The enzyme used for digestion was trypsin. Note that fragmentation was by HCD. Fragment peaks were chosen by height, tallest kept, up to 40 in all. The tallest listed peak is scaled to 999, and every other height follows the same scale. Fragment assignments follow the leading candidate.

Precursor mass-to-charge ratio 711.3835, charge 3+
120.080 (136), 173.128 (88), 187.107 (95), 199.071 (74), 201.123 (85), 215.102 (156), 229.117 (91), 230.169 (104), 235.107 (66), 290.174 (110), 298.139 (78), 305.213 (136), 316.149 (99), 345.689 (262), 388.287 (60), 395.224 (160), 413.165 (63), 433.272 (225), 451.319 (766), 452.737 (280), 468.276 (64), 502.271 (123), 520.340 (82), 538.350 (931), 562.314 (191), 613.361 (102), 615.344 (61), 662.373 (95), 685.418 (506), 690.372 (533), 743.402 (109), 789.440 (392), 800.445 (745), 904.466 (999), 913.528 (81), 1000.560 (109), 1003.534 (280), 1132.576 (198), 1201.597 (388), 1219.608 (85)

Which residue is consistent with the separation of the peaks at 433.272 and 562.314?
Peak-to-peak difference 129.042; matches glutamate (E), residue mass 129.043.

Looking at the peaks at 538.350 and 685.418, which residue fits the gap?
Difference 147.068, in line with phenylalanine (F) (residue mass 147.068).

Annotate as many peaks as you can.
451.319 is y1 +K[TMTpro], 538.350 is y2 +S, 685.418 is y3 +F, 800.445 is y4 +D, 913.528 is y5 +I, 1000.560 is y6 +S, 433.272 is b1 +[TMTpro]-Q, 562.314 is b2 +E, 690.372 is b3 +Q, 789.440 is b4 +V, 904.466 is b5 +D, 1003.534 is b6 +V, 1132.576 is b7 +E, 1219.608 is b8 +S, 520.340 is y2-H2O, 1201.597 is b8-H2O, 662.373 is a3, 173.128 is internal-SI-CO, 187.107 is internal-VD-CO, 201.123 is internal-SI, 215.102 is internal-VD, 229.117 is internal-VE, 235.107 is internal-FS, 298.139 is internal-VES-H2O, 316.149 is internal-VES, 120.080 is immonium F, 305.213 is cleaved tag

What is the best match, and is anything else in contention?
{"[TMTpro]-QEQVDVESIDFSK[TMTpro]": 0.99}

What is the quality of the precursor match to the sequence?
The m/z calculates to 711.3837, so the error is -0.3 ppm.